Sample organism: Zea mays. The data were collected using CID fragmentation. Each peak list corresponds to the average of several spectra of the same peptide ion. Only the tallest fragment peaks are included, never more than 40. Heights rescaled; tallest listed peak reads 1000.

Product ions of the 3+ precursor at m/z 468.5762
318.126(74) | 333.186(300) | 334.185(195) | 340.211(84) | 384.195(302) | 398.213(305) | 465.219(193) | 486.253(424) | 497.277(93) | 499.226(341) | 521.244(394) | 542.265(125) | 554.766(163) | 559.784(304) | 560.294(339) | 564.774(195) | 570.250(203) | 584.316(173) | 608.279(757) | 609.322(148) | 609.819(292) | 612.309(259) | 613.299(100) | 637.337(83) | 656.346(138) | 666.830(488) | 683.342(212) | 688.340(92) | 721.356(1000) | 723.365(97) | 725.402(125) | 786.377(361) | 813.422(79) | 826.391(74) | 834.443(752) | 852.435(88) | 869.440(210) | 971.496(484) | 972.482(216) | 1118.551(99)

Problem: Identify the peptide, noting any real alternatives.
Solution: ADVFHILSGMWK [very high, 99%]

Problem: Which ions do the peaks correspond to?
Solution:
  318.126 internal MW
  333.186 y2
  384.195 internal VFH
  398.213 internal FHI
  486.253 y8(2+)
  497.277 internal VFHI
  499.226 internal DVFH
  521.244 y4
  542.265 a5
  559.784 y9(2+)
  560.294 y9(2+) iso1
  570.250 b5
  608.279 y5
  609.322 y10(2+)
  666.830 y11(2+)
  683.342 b6
  721.356 y6
  834.443 y7
  971.496 y8
  1118.551 y9

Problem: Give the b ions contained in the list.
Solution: b5 and b6.

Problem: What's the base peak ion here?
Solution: The peak at m/z 721.356 is assigned to y6, which represents the last 6 residues (LSGMWK), charge 1+.